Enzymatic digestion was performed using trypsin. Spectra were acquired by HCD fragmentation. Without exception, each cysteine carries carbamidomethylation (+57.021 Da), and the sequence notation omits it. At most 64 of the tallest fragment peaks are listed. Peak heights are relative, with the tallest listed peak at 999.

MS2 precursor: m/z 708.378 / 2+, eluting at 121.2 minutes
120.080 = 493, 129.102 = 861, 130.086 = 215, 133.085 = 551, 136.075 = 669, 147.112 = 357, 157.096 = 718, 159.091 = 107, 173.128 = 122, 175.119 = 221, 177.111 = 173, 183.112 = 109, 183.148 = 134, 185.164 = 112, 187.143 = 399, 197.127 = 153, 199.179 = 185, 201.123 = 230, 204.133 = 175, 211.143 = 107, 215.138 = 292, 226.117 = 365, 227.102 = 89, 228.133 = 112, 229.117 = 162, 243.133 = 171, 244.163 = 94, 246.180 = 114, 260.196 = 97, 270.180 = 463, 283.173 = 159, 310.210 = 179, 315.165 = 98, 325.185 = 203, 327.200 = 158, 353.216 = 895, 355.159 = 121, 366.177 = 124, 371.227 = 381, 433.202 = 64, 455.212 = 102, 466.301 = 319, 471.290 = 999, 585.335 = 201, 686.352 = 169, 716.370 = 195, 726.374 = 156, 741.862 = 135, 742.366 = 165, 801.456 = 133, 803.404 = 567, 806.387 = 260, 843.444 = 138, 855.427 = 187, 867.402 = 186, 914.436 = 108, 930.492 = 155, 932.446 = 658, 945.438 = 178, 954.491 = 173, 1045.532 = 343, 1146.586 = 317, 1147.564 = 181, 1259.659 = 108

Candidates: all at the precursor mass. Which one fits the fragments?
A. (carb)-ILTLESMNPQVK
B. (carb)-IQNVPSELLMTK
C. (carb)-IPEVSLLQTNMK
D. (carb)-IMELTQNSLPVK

The peptide is (carb)-ILTLESMNPQVK (A). Matches (b and y ions) = 13 for A, 3 for B, 3 for C and 4 for D.

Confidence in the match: 0.99
Matched peaks: {"147.112": "y1", "246.180": "y2", "471.290": "y4", "585.335": "y5", "716.370": "y6", "803.404": "y7", "932.446": "y8", "1045.532": "y9", "1146.586": "y10", "1259.659": "y11", "157.096": "b1", "270.180": "b2", "371.227": "b3", "130.086": "y1-NH3", "914.436": "y8-H2O", "353.216": "b3-H2O", "466.301": "b4-H2O", "129.102": "a1", "187.143": "internal-LT-CO", "197.127": "internal-LT-H2O", "215.138": "internal-LT", "226.117": "internal-PQ", "228.133": "internal-QV", "243.133": "internal-LE", "325.185": "internal-PQV"}